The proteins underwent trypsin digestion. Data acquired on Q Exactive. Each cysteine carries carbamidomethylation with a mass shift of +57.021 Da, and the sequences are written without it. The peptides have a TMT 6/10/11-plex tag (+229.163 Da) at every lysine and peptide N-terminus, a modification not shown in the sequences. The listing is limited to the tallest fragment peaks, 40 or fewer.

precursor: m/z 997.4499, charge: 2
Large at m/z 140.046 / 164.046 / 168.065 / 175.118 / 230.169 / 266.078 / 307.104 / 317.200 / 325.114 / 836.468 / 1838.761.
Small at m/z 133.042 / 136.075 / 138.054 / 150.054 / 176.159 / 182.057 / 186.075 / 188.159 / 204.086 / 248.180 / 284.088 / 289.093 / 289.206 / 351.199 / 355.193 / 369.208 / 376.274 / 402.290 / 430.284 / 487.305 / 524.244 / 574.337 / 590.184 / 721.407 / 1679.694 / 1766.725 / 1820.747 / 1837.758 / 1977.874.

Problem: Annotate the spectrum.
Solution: [(175.118, "y1 +R"), (524.244, "y4 +GYE"), (317.200, "b1 +S"), (430.284, "b2 +L"), (487.305, "b3 +G"), (574.337, "b4 +S"), (721.407, "b5 +F"), (289.206, "a1"), (402.290, "a2"), (133.042, "imm C(cam)"), (136.075, "imm Y"), (230.169, "intact tag")]

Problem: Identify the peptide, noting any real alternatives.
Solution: SLGSFTCQCAEGYER (99%)